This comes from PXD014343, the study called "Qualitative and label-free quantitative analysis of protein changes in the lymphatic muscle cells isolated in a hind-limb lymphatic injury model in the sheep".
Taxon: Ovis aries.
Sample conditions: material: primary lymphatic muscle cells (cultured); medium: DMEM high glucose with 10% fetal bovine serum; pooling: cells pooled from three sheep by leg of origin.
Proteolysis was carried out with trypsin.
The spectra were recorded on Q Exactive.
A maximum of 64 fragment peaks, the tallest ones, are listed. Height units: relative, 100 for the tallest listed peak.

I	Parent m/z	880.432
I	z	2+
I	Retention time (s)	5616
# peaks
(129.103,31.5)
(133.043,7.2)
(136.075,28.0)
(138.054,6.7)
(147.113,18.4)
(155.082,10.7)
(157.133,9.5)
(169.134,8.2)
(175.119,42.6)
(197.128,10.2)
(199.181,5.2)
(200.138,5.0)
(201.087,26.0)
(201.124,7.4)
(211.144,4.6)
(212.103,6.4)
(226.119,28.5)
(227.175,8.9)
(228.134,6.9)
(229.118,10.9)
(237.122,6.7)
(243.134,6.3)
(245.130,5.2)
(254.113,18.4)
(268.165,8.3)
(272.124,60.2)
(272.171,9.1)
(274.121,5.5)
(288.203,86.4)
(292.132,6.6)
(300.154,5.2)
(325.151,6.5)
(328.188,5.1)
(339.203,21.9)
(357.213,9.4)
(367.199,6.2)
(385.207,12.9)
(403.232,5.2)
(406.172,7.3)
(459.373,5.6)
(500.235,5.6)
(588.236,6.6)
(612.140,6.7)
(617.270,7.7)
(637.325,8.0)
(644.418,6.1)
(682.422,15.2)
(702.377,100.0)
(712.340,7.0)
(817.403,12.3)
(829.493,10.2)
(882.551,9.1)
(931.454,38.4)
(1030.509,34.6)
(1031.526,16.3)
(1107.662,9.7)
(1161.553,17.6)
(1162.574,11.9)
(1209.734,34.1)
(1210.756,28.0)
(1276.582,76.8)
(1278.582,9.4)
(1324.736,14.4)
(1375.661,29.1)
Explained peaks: 175.119 y1, 288.203 y2, 403.232 y3, 702.377 y6, 817.403 y7, 931.454 y8, 1030.509 y9, 1161.553 y10, 1276.582 y11, 1375.661 y12, 201.087 b2, 272.124 b3, 385.207 b4, 254.113 b3-H2O, 367.199 b4-H2O, 712.340 b7-H2O, 357.213 a4, 201.124 internal DL-CO, 229.118 internal DL, 243.134 internal LE, 300.154 internal GLE, 328.188 internal LVD
Proposed peptide: EAALVDMVNDGLEDLR
Estimated confidence: 0.99
Modifications: none; Theoretical neutral mass: 1758.8458 Da; Matched intensity: 56%; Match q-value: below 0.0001; From protein: Glutathione S-transferase (JEQ12_011318, A0A836CRT5); Protein positions: 114-129; Neutral mass: 1758.849 Da